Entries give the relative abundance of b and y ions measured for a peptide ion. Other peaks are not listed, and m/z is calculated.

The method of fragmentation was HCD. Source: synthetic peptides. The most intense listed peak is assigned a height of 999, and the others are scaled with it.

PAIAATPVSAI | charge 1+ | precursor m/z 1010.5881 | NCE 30
(132.102 20) <y1>
(169.097 340) <b2>
(203.139 10) <y2>
(282.181 509) <b3>
(290.171 110) <y3>
(353.218 490) <b4>
(389.239 20) <y4>
(424.255 639) <b5>
(486.292 999) <y5>
(525.303 809) <b6>
(587.340 300) <y6>
(622.356 130) <b7>
(658.377 10) <y7>
(721.424 150) <b8>
(729.414 20) <y8>
(808.456 90) <b9>
(879.493 90) <b10>

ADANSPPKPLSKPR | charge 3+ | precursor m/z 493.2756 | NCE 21
(187.071 270) <b2>
(258.108 130) <b3>
(272.172 20) <y2>
(349.221 120) <y6++>
(372.151 90) <b4>
(391.196 20) <b8++>
(459.183 140) <b5>
(461.795 70) <y8++>
(510.322 999) <y9++>
(553.838 589) <y10++>
(610.859 480) <y11++>
(646.378 809) <y12++>
(697.436 70) <y6>
(703.891 270) <y13++>
(781.384 10) <b8>

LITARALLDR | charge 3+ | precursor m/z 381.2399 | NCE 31
(175.119 170) <y1>
(227.175 30) <b2>
(372.230 10) <y6++>
(403.230 20) <y3>
(407.748 50) <y7++>
(458.272 999) <y8++>
(514.814 350) <y9++>
(516.314 20) <y4>
(587.351 50) <y5>
(626.398 20) <b6>

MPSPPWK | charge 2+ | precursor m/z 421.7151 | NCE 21
(147.113 80) <y1>
(229.101 110) <b2>
(307.668 50) <y5++>
(316.133 70) <b3>
(356.195 979) <y6++>
(430.245 50) <y3>
(527.298 290) <y4>
(614.330 360) <y5>
(696.317 50) <b6>
(711.382 999) <y6>

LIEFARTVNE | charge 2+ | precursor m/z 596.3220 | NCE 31
(148.060 130) <y1>
(227.175 340) <b2>
(262.103 130) <y2>
(356.218 80) <b3>
(618.321 70) <y5>
(689.358 170) <y6>
(730.425 20) <b6>
(831.472 40) <b7>
(836.426 360) <y7>
(930.541 90) <b8>
(965.469 999) <y8>
(1044.584 40) <b9>
(1078.553 70) <y9>

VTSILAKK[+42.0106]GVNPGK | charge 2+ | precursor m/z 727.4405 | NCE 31
(147.113 340) <y1>
(201.123 190) <b2>
(204.134 300) <y2>
(288.155 40) <b3>
(301.187 999) <y3>
(401.239 180) <b4>
(415.230 230) <y4>
(470.782 40) <y9++>
(514.324 70) <b5>
(527.324 230) <y10++>
(571.320 250) <y6>
(583.866 90) <y11++>
(627.382 440) <y12++>
(677.906 340) <y13++>
(741.425 290) <y7>
(869.520 340) <y8>
(883.561 160) <b8>
(940.557 779) <y9>
(1039.651 50) <b10>
(1053.641 579) <y10>
(1153.694 300) <b11>
(1253.758 190) <y12>

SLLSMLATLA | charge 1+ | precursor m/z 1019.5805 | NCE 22
(488.308 33) <y5>
(532.280 262) <b5>
(645.364 377) <b6>
(716.401 639) <b7>
(817.449 868) <b8>
(930.533 999) <b9>

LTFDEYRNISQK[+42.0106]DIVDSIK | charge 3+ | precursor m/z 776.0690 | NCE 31
(147.113 220) <y1>
(215.139 340) <b2>
(260.197 100) <y2>
(347.229 250) <y3>
(462.256 250) <y4>
(480.274 40) <y8++>
(561.324 210) <y5>
(620.304 30) <b10++>
(674.408 200) <y6>
(779.433 80) <y13++>
(789.435 310) <y7>
(860.965 270) <y14++>
(925.486 270) <y15++>
(959.541 150) <y8>
(983.000 410) <y16++>
(1039.484 130) <b8>
(1056.534 999) <y17++>
(1087.599 90) <y9>
(1107.058 380) <y18++>
(1174.631 110) <y10>

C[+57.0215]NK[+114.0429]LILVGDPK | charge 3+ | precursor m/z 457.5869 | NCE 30
(147.113 90) <y1>
(244.166 999) <y2>
(258.145 20) <y5++>
(259.113 10) <b3++>
(275.081 40) <b2>
(315.655 70) <b4++>
(359.193 20) <y3>
(372.197 20) <b5++>
(416.214 170) <y4>
(428.739 10) <b6++>
(515.282 360) <y5>
(517.219 90) <b3>
(628.366 340) <y6>
(630.303 240) <b4>
(741.451 60) <y7>
(743.387 180) <b5>
(856.471 70) <b6>

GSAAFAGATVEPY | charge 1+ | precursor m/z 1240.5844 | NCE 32
(182.081 250) <y1>
(216.098 120) <b3>
(279.134 999) <y2>
(287.135 360) <b4>
(434.203 270) <b5>
(505.241 310) <b6>
(562.262 260) <b7>
(633.299 310) <b8>
(734.347 240) <b9>